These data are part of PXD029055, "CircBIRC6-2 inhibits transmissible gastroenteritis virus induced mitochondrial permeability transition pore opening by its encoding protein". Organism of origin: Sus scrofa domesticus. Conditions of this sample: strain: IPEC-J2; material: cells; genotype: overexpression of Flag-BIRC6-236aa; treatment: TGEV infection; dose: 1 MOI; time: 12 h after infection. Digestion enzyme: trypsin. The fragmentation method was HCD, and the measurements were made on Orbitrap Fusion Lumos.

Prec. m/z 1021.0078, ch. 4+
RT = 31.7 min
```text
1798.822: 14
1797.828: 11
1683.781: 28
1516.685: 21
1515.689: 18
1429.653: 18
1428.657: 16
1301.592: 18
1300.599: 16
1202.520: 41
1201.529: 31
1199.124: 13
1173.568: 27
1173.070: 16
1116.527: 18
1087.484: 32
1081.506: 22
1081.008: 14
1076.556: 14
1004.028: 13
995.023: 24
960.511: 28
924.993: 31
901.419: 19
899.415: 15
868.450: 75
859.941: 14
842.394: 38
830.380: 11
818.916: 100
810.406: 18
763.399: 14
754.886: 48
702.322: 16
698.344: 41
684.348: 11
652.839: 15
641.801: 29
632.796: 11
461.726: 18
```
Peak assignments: 702.32 -> y6, 830.38 -> y7 +Q, 901.42 -> y8 +A, 1087.48 -> y10 +GE, 1201.53 -> y11 +N, 1300.60 -> y12 +V, 1428.66 -> y14 +GA, 1515.69 -> y15 +S, 1683.78 -> y17 +PA, 842.39 -> y17^2, 1797.83 -> y18 +N, 899.42 -> y18^2, 1081.01 -> y21^2 +SYI, 1116.53 -> y22^2 +A, 1173.07 -> y23^2 +L, 461.73 -> b7^2, 641.80 -> b10^2 +VTC[Carbamidomethyl], 698.34 -> b11^2 +L, 754.89 -> b12^2 +L, 818.92 -> b13^2 +Q, 868.45 -> b14^2 +V, 924.99 -> b15^2 +L, 960.51 -> b16^2 +A, 1004.03 -> b17^2 +S, 1199.12 -> b20^2 +YIN, 632.80 -> b10-18^2, 810.41 -> b13-17^2, 859.94 -> b14-17^2, 995.02 -> b17-18^2, 1076.56 -> b18-18^2, 1081.51 -> y21^2 iso1, 1173.57 -> y23^2 iso1, 1301.59 -> y12 iso1, 1429.65 -> y14 iso1, 1516.69 -> y15 iso1, 1798.82 -> y18 iso1
Likeliest peptide: QRLEEEHVTC[Carbamidomethyl]LLQVLASYINPASGAVNGEAQSSHESR isolated at M+1 (confidence 99%)
Elemental formula: C171H275N53O61S; Residues whose order the peaks leave open: Q1-H7, V8-C10, Y18-I19, P21-A22, G24-A25, G28-E29, S32-R37